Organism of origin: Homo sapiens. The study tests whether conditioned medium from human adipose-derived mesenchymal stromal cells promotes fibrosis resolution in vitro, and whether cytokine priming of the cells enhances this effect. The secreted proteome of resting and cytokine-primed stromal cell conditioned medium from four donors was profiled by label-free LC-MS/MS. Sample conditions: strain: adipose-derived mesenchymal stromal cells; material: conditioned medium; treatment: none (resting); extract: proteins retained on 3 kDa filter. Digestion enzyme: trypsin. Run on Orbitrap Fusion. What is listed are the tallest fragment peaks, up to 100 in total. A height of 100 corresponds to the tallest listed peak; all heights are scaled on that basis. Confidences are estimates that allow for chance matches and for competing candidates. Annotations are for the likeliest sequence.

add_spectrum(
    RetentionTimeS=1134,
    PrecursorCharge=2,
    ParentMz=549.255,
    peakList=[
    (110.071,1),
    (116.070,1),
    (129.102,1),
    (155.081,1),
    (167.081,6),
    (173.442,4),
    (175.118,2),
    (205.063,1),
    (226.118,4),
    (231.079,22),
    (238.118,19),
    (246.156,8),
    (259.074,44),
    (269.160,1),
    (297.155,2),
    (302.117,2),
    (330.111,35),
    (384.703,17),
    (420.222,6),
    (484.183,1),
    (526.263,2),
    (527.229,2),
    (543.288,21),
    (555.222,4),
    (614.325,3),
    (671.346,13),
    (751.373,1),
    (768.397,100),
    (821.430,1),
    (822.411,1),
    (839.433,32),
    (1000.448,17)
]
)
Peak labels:
m/z 175.118: y1 +R
m/z 246.156: y2 +A
m/z 543.288: y5 +PAE
m/z 614.325: y6 +A
m/z 671.346: y7 +G
m/z 768.397: y8 +P
m/z 384.703: y8^2+
m/z 839.433: y9 +A
m/z 420.222: y9^2+
m/z 1000.448: y10 +C(cm)
m/z 259.074: b2 +PC(cm)
m/z 330.111: b3 +A
m/z 484.183: b5 +PG
m/z 555.222: b6 +A
m/z 526.263: y5-17
m/z 751.373: y8-17
m/z 821.430: y9-18
m/z 822.411: y9-17
m/z 231.079: a2
m/z 302.117: a3
m/z 527.229: a6
m/z 155.081: internal PG
m/z 226.118: internal APG
m/z 297.155: internal APGA
Suggested sequence: PC(cm)APGAPAEAR, almost certain, 99%
Modified residues: carboxymethylation on C2; Chemical formula: C45H72N14O16S; Cleavages seen: 8 of 10; Species: Homo sapiens; Neutral mass: 1096.495 Da; Order taken from the database: P7-E9